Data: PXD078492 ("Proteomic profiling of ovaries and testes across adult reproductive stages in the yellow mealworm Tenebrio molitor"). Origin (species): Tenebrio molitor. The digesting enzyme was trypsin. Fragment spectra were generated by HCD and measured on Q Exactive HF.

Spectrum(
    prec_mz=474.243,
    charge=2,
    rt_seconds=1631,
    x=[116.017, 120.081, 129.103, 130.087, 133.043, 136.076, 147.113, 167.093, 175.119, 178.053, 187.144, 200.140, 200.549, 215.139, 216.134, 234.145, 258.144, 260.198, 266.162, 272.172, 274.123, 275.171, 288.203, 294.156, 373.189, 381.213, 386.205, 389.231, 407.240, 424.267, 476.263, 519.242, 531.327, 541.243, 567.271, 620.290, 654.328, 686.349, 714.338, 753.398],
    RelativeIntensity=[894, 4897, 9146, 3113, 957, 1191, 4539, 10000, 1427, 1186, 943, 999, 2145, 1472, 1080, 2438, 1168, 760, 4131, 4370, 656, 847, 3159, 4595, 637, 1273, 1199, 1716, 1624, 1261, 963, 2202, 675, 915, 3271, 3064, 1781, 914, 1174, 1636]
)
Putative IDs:
1. [+57.0215]-HVLC[+57.0215]FSK, 55%
2. H[+57.0215]VLC[+57.0215]FSK, 35%
The peaks do not settle the modification site.
Precursor neutral mass: 946.471 Da
Peaks accounted for (first sequence): y1 = 147.11, y2 = 234.15, y3 = 381.21, y4 = 541.24, y5 = 654.33, y6 = 753.40, b2 = 294.16, b3 = 407.24, b4 = 567.27, b5 = 714.34, y1-H2O = 129.10, y1-NH3 = 130.09, y2-H2O = 216.13, b3-H2O = 389.23, a1 = 167.09, a2 = 266.16, a5 = 686.35, int(LC[+57.0215]) = 274.12, int(VLC[+57.0215]) = 373.19, immonium F = 120.08, immonium C(cam) = 133.04